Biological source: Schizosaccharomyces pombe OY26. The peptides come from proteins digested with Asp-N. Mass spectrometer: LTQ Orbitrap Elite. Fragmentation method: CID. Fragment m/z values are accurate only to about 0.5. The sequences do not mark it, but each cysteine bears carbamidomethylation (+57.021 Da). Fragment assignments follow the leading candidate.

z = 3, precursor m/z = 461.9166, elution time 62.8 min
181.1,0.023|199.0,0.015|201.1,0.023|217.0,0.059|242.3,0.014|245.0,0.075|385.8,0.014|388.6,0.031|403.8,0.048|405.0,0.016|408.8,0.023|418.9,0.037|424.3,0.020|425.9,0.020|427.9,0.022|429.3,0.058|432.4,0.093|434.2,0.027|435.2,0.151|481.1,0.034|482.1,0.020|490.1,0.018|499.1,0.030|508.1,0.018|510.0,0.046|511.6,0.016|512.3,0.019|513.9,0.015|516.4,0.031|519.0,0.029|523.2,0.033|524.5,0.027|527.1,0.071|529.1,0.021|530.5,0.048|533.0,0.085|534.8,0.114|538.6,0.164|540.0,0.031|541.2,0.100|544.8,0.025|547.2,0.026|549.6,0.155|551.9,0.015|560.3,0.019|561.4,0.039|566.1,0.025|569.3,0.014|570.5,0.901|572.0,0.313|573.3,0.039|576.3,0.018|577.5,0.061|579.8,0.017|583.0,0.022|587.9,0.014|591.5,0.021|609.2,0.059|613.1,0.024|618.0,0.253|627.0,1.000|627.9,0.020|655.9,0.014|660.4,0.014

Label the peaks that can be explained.
b12^2+ = 627.0, b10-18^2+ = 533.0, b12-18^2+ = 618.0, a2 = 217.0, y11^2+ or b11^2+ = 570.5

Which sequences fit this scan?
DESGQRPRVGGLL [very high]

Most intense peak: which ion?
Ion b12^2+ is the peak at m/z 627.0: the first 12 residues (DESGQRPRVGGL), charge 2+.

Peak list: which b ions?
b12.